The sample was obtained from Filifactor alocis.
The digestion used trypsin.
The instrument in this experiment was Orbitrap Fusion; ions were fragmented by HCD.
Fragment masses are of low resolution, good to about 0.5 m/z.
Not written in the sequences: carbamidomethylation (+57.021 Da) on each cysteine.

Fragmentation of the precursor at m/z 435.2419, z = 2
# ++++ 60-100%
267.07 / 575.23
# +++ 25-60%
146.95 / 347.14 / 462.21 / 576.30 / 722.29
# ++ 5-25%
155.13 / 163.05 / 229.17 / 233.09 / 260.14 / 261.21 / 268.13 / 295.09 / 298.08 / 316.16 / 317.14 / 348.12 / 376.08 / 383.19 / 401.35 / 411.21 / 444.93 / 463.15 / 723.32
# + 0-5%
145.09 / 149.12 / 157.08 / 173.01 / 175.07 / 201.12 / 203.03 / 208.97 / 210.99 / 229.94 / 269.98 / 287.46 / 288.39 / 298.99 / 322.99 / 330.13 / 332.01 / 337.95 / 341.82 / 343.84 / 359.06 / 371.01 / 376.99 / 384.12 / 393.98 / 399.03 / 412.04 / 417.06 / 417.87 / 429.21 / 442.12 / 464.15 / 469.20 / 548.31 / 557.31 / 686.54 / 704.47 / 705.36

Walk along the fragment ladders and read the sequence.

Neutral mass 868.469 Da (precursor m/z 435.2419, 2+).

y ions, from the C-terminus, starting at water plus a proton (19.018):
y1 146.95: +127.93 = K/Q
y2 260.14: +113.19 = L/I
y3 347.14: +87.00 = S
y4 462.21: +115.07 = D
y5 575.23: +113.02 = L/I
y6 722.29: +147.06 = F
Last y ion to MH+: 147.19 = F

The b ladder begins at 1.007 (a proton) and is read from the N-terminus:
b2 295.09: +294.08 = a gap (could be F + F, or F + M(+15.99), or M + Y, or M(+15.99) + M(+15.99), in either order)
b(n) 723.32: +428.23 = a gap of unknown composition
From the final b ion to the full peptide (MH+, water subtracted): 128.15 = K/Q

Matched peptide: FFLDSLK. Calculated mass: 868.469 Da. The steps do not tell L from I or K from Q, so the letters chosen there are not shown by the ladders.

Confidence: 99%
Identified fragments: y1 = 146.95, y2 = 260.14, a2 = 267.07, b2 = 295.09, y3-NH3 = 330.13, y3 = 347.14, y4 = 462.21, y5-H2O = 557.31, y5 = 575.23, y5 iso1 = 576.30, y6 = 722.29, b6 = 723.32